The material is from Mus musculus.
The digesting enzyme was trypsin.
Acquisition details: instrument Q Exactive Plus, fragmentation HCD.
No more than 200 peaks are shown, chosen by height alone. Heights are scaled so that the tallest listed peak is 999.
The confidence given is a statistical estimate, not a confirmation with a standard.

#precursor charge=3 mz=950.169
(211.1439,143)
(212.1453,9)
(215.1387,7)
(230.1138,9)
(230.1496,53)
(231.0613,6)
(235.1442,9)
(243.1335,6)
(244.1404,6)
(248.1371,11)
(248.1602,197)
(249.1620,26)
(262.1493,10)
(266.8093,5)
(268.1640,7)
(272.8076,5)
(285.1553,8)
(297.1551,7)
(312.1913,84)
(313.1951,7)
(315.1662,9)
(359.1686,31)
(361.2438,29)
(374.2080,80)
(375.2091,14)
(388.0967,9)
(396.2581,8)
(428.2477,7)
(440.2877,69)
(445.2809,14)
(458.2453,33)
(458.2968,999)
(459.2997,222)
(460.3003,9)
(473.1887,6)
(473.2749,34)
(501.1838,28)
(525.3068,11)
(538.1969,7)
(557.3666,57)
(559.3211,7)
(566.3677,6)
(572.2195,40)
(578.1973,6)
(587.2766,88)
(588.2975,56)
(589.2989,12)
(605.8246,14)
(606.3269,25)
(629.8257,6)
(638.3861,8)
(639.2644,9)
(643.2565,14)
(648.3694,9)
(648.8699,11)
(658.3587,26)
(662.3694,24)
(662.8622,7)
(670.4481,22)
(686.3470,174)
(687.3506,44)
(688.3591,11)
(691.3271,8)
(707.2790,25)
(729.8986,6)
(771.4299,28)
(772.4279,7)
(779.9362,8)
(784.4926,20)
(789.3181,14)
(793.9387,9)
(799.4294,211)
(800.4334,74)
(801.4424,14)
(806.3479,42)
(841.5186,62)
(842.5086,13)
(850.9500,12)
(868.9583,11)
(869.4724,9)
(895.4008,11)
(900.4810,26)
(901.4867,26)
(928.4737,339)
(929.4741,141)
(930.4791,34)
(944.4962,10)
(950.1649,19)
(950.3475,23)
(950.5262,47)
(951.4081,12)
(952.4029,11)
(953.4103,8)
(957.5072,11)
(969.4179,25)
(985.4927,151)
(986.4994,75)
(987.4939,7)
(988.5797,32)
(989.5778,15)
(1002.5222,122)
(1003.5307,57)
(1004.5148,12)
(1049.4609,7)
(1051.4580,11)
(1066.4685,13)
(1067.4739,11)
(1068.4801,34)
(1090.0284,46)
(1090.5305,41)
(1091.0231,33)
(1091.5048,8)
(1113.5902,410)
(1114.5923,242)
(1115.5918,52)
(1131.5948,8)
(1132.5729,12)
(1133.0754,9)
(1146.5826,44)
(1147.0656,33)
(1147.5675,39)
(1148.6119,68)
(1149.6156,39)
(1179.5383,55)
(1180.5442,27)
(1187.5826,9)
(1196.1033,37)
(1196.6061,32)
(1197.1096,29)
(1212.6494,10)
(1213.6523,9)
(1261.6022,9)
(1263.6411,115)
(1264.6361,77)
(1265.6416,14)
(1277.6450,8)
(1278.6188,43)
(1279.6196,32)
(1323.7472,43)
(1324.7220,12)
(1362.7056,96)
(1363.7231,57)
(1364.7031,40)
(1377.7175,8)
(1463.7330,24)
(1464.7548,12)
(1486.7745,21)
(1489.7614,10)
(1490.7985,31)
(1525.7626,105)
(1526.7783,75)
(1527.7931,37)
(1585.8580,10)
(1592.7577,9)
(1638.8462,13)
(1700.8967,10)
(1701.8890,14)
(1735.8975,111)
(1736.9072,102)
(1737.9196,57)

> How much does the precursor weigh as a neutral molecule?
From (m/z − 1.00728) × 3 we get 2847.485 Da.

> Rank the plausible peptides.
1. SRDVEVLEGKPIYVDC[+57.0215]FGNLVPLTK 0.99

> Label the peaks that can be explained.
[(211.1439, "int PI"), (212.1453, "int PI iso1"), (215.1387, "int LT"), (230.1496, "y2-18"), (243.1335, "int LE"), (244.1404, "b2"), (248.1602, "y2"), (249.1620, "y2 iso1"), (285.1553, "int GNL"), (297.1551, "int EGK-18"), (312.1913, "int PLT"), (313.1951, "int PLT iso1"), (315.1662, "int EGK"), (359.1686, "b3"), (361.2438, "y3"), (374.2080, "int PIY"), (375.2091, "int PIY iso1"), (396.2581, "int GKPI"), (428.2477, "int LEGK"), (440.2877, "y4-18"), (458.2968, "y4"), (459.2997, "y4 iso1"), (460.3003, "y4 iso2"), (473.2749, "int PIYV"), (538.1969, "int YVDC[+57.0215]"), (557.3666, "y5"), (587.2766, "b5"), (605.8246, "b11^2+"), (662.3694, "b12^2+"), (670.4481, "y6"), (686.3470, "b6"), (687.3506, "b6 iso1"), (688.3591, "b6 iso2"), (771.4299, "a7"), (772.4279, "a7 iso1"), (784.4926, "y7"), (799.4294, "b7"), (800.4334, "b7 iso1"), (801.4424, "b7 iso2"), (841.5186, "y8"), (850.9500, "b15^2+"), (900.4810, "a8"), (901.4867, "a8 iso1"), (928.4737, "b8"), (929.4741, "b8 iso1"), (930.4791, "b8 iso2"), (944.4962, "p-17^3+"), (950.1649, "p^3+"), (985.4927, "b9"), (986.4994, "b9 iso1"), (987.4939, "b9 iso2"), (988.5797, "y9"), (989.5778, "y9 iso1"), (1090.0284, "b19^2+"), (1090.5305, "b19^2+ iso1"), (1091.0231, "b19^2+ iso2"), (1113.5902, "b10"), (1114.5923, "b10 iso1"), (1115.5918, "b10 iso2"), (1148.6119, "y10"), (1149.6156, "y10 iso1"), (1187.5826, "b21-17^2+"), (1196.1033, "b21^2+"), (1196.6061, "b21^2+ iso1"), (1197.1096, "b21^2+ iso2"), (1263.6411, "y11"), (1264.6361, "y11 iso1"), (1265.6416, "y11 iso2"), (1362.7056, "y12"), (1486.7745, "b13"), (1525.7626, "y13"), (1526.7783, "y13 iso1"), (1527.7931, "y13 iso2"), (1585.8580, "b14"), (1638.8462, "y14"), (1700.8967, "b15"), (1701.8890, "b15 iso1"), (1735.8975, "y15"), (1736.9072, "y15 iso1"), (1737.9196, "y15 iso2")]

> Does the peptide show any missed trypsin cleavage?
1, on the C-terminal side of R2.

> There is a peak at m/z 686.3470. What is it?
For m/z 686.3470, the assignment is b6: the first 6 residues (SRDVEV), charge 1+.

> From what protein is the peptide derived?
Ankyrin-2 (Ank2, Q8C8R3), residues 1337 to 1361.